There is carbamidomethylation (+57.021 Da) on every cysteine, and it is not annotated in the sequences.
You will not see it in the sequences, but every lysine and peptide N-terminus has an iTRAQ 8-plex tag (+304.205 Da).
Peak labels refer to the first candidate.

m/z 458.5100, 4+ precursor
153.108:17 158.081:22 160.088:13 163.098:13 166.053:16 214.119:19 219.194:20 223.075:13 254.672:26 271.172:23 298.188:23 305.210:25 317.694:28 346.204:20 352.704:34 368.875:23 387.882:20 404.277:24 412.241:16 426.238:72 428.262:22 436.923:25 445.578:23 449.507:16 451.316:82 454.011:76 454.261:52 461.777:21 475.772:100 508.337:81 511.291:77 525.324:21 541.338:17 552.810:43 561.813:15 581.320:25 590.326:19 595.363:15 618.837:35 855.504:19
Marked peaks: 254.67 (y2++); 271.17 (b2++); 298.19 (y3++); 305.21 (intact tag); 317.69 (y4-H2O++); 346.20 (y5-H2O++); 352.70 (b3++); 404.28 (b1); 426.24 (b4++); 451.32 (y1); 454.01 (precursor-H2O++++); 454.26 (precursor-H2O++++ iso1); 475.77 (b5++); 508.34 (y2); 511.29 (b6++); 541.34 (b2); 552.81 (b7-H2O++); 561.81 (b7++); 581.32 (b8-H2O++); 590.33 (b8++); 595.36 (y3); 618.84 (b9++)
Peptide call: VHYFVATGGSGK, 0.99
Calculated monoisotopic mass: 1830.0249 Da | Precursor neutral mass: 1830.011 Da

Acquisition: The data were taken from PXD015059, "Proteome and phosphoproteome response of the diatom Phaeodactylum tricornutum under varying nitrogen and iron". Organism(s): Phaeodactylum tricornutum. The sample: material: cells. Digestion enzyme: trypsin. Spectrometer: LTQ Orbitrap Velos.